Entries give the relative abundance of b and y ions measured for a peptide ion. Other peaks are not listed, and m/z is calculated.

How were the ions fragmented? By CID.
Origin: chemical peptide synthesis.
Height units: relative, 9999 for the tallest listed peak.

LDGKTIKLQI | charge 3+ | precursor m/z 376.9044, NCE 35
132.102; 400 = y_1
229.118; 1000 = b_2
358.239; 300 = y_6^2+
414.235; 300 = b_4
435.276; 300 = b_8^2+
450.797; 4399 = y_8^2+
499.306; 2099 = b_9^2+
501.340; 500 = y_4
508.311; 9999 = y_9^2+
515.282; 200 = b_5
614.424; 200 = y_5
628.366; 200 = b_6
715.471; 200 = y_6

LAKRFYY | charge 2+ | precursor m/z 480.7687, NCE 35
182.081; 2500 = y_1
185.128; 1899 = b_2
345.145; 1300 = y_2
388.708; 9301 = y_5^2+
390.232; 7499 = b_6^2+
424.227; 9999 = y_6^2+
469.325; 1700 = b_4
492.213; 200 = y_3
616.393; 1800 = b_5
648.314; 3300 = y_4
776.409; 7299 = y_5
779.456; 3701 = b_6
847.446; 2800 = y_6

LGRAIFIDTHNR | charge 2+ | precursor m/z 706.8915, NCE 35
289.162; 100 = y_2
327.214; 400 = b_3
398.251; 100 = b_4
426.221; 200 = y_3
494.285; 100 = b_9^2+
511.335; 300 = b_5
527.268; 9599 = y_4
562.814; 200 = b_10^2+
619.836; 300 = b_11^2+
621.839; 300 = y_10^2+
642.295; 900 = y_5
650.349; 300 = y_11^2+
658.404; 300 = b_6
755.379; 400 = y_6
771.488; 400 = b_7
886.515; 9999 = b_8
902.448; 900 = y_7
987.562; 300 = b_9
1015.532; 400 = y_8
1086.569; 900 = y_9
1124.621; 300 = b_10
1238.664; 400 = b_11

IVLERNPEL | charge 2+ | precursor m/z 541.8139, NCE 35
213.160; 3332 = b_2
326.244; 769 = b_3
358.197; 2051 = y_3
411.745; 4357 = b_7^2+
435.738; 3845 = y_7^2+
455.286; 513 = b_4
472.240; 513 = y_4
476.267; 8715 = b_8^2+
485.272; 769 = y_8^2+
611.388; 769 = b_5
628.341; 1282 = y_5
725.430; 2820 = b_6
757.384; 2307 = y_6
870.468; 9999 = y_7
951.526; 769 = b_8
969.536; 513 = y_8

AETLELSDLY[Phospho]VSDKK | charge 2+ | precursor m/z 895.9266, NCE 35
275.208; 700 = y_2
302.135; 500 = b_3
390.235; 400 = y_3
415.219; 300 = b_4
466.728; 300 = y_7^2+
477.267; 1600 = y_4
524.242; 100 = y_8^2+
544.261; 1300 = b_5
567.758; 400 = y_9^2+
576.335; 2300 = y_5
624.300; 500 = y_10^2+
657.345; 1100 = b_6
688.821; 1000 = y_11^2+
744.377; 1000 = b_7
745.363; 2600 = y_12^2+
795.887; 4599 = y_13^2+
819.365; 4199 = y_6
822.874; 1500 = b_14^2+
859.404; 3200 = b_8
860.408; 1800 = y_14^2+
932.449; 4099 = y_7
972.488; 1100 = b_9
1047.476; 4099 = y_8
1134.508; 9999 = y_9
1215.518; 1200 = b_10
1247.592; 5898 = y_10
1314.587; 1400 = b_11
1376.635; 1899 = y_11
1401.619; 400 = b_12
1489.719; 500 = y_12
1516.646; 1800 = b_13
1590.766; 200 = y_13
1644.740; 500 = b_14

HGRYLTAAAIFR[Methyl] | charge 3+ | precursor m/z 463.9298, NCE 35
168.605; 100 = y_2^2+
176.098; 200 = b_3^2+
189.135; 1200 = y_1
195.088; 100 = b_2
225.147; 500 = y_3^2+
257.630; 300 = b_4^2+
260.666; 500 = y_4^2+
296.184; 200 = y_5^2+
314.172; 1800 = b_5^2+
331.703; 1600 = y_6^2+
336.203; 2700 = y_2
351.189; 400 = b_3
364.696; 3798 = b_6^2+
382.227; 800 = y_7^2+
400.214; 7699 = b_7^2+
435.733; 9999 = b_8^2+
438.769; 1200 = y_8^2+
449.287; 8598 = y_3
471.251; 1999 = b_9^2+
514.252; 600 = b_4
520.324; 6899 = y_4
527.793; 1000 = b_10^2+
591.361; 5200 = y_5
598.351; 600 = y_10^2+
601.327; 1200 = b_11^2+
626.862; 6298 = y_11^2+
627.336; 4399 = b_5
662.398; 2800 = y_6
728.384; 400 = b_6
763.446; 1300 = y_7
799.421; 1100 = b_7
870.458; 600 = b_8
876.530; 100 = y_8
941.495; 500 = b_9
1054.579; 100 = b_10

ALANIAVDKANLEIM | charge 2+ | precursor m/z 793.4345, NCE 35
263.142; 700 = y_2
370.208; 200 = b_4
392.185; 400 = y_3
483.293; 700 = b_5
484.282; 200 = b_10^2+
505.269; 300 = y_4
541.304; 500 = b_11^2+
554.330; 500 = b_6
597.846; 800 = b_12^2+
608.834; 100 = y_11^2+
619.312; 200 = y_5
653.398; 2700 = b_7
662.367; 9599 = b_13^2+
690.349; 200 = y_6
701.374; 200 = y_13^2+
718.909; 9999 = b_14^2+
768.425; 500 = b_8
818.444; 300 = y_7
896.520; 500 = b_9
933.471; 1100 = y_8
967.557; 800 = b_10
1032.539; 800 = y_9
1081.600; 1100 = b_11
1103.577; 1700 = y_10
1194.684; 2099 = b_12
1216.661; 100 = y_11
1323.727; 3200 = b_13

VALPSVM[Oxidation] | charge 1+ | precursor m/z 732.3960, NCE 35
265.122; 400 = y_2
284.197; 300 = b_3
449.206; 9999 = y_4
468.282; 200 = b_5
562.291; 1700 = y_5
567.350; 2900 = b_6

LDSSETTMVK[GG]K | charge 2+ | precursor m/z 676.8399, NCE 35
229.118; 800 = b_2
316.150; 600 = b_3
389.251; 4299 = y_2
403.182; 200 = b_4
475.752; 300 = y_7^2+
488.319; 3701 = y_3
519.268; 300 = y_8^2+
532.225; 900 = b_5
562.784; 9999 = y_9^2+
603.787; 300 = b_10^2+
619.360; 5200 = y_4
620.298; 4499 = y_10^2+
633.273; 700 = b_6
720.407; 4399 = y_5
734.320; 600 = b_7
821.455; 6098 = y_6
865.361; 600 = b_8
950.498; 2099 = y_7
964.429; 800 = b_9
1037.530; 1600 = y_8
1124.562; 1400 = y_9
1206.567; 1800 = b_10
1239.589; 200 = y_10

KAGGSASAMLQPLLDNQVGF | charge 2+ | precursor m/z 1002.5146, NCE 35
322.176; 114 = y_3
401.214; 227 = b_5
450.235; 568 = y_4
472.251; 682 = b_6
559.283; 568 = b_7
564.278; 909 = y_5
606.824; 682 = b_13^2+
630.321; 1817 = b_8
663.366; 795 = b_14^2+
679.305; 2727 = y_6
720.879; 227 = b_15^2+
761.361; 3181 = b_9
777.901; 795 = b_16^2+
792.389; 4431 = y_7
841.930; 3977 = b_17^2+
874.445; 9999 = b_10
891.464; 8637 = b_18^2+
905.473; 1704 = y_8
919.975; 6591 = b_19^2+
1099.556; 568 = b_12
1130.584; 3977 = y_10
1212.641; 4091 = b_13
1243.668; 1932 = y_11
1325.725; 9770 = b_14
1374.709; 1477 = y_12
1440.752; 2159 = b_15
1445.746; 568 = y_13
1532.778; 341 = y_14
1554.794; 1023 = b_16
1603.815; 341 = y_15
1682.853; 341 = b_17
1804.890; 454 = y_18

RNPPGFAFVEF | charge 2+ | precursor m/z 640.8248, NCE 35
271.151; 400 = b_2
295.129; 700 = y_2
394.197; 400 = y_3
444.230; 1000 = b_8^2+
493.764; 3200 = b_9^2+
522.278; 100 = b_5
541.266; 400 = y_4
558.285; 9999 = b_10^2+
612.303; 300 = y_5
669.347; 400 = b_6
740.384; 800 = b_7
887.452; 1600 = b_8
986.521; 3200 = b_9
1010.498; 600 = y_9
1115.563; 300 = b_10

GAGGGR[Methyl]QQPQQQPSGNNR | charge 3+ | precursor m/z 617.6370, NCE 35
289.162; 200 = y_2
322.659; 1200 = y_6^2+
363.686; 100 = b_8^2+
386.688; 100 = y_7^2+
403.205; 200 = y_3
412.212; 300 = b_9^2+
450.718; 300 = y_8^2+
460.226; 400 = y_4
470.247; 200 = b_6
476.241; 1899 = b_10^2+
540.271; 3100 = b_11^2+
547.258; 600 = y_5
563.273; 3300 = y_10^2+
598.306; 500 = b_7
604.300; 9999 = b_12^2+
627.303; 200 = y_11^2+
644.311; 8798 = y_6
652.826; 300 = b_13^2+
691.332; 100 = y_12^2+
696.342; 200 = b_14^2+
726.364; 3701 = b_8
772.370; 1400 = y_7
781.875; 200 = b_16^2+
804.901; 100 = y_14^2+
833.412; 100 = y_15^2+
838.896; 200 = b_17^2+
861.923; 500 = y_16^2+
900.428; 900 = y_8
951.476; 700 = b_10
1079.534; 200 = b_11
1125.540; 200 = y_10
1207.593; 400 = b_12